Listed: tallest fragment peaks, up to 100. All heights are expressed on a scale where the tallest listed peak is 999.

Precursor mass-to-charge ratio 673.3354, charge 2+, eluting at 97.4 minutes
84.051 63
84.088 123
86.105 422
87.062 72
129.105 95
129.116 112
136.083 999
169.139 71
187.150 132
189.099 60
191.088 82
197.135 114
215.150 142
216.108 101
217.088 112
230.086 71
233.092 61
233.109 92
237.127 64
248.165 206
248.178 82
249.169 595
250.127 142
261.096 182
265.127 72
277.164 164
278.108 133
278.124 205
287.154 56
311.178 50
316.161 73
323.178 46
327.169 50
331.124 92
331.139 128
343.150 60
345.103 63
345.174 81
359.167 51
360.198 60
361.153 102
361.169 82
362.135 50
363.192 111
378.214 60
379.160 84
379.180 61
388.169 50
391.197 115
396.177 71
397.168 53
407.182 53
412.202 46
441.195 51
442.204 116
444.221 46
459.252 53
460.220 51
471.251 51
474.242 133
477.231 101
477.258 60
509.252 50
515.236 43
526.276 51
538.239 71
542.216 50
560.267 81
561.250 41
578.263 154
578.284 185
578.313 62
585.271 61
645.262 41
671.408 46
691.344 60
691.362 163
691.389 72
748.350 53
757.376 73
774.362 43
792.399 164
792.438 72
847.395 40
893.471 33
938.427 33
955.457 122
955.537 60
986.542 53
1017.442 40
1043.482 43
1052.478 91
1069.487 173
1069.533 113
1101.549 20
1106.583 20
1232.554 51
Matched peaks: 248.17 [y2 +TK] | 363.19 [y3 +D] | 477.23 [y4 +N] | 578.28 [y5 +T] | 691.36 [y6 +L] | 792.40 [y7 +T] | 955.46 [y8 +Y] | 1069.53 [y9 +N] | 1232.55 [y10 +Y] | 277.16 [b2 +LY] | 391.20 [b3 +N] | 129.11 [y1-H2O] | 345.17 [y3-H2O] | 460.22 [y4-NH3] | 560.27 [y5-H2O] | 561.25 [y5-NH3] | 938.43 [y8-NH3] | 1052.48 [y9-NH3] | 526.28 [y9-H2O²⁺] | 249.17 [a2] | 331.12 [internal TND] | 361.15 [internal NYT-H2O] | 379.16 [internal NYT]
Sequence: LYNYTLTNDTK (prob. 99%)
Intensity explained: 30%
Organism: Helicobacter pylori

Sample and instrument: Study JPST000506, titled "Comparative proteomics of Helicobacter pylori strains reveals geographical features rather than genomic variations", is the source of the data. The sample: organism: Helicobacter pylori. Protein digestion was performed with trypsin.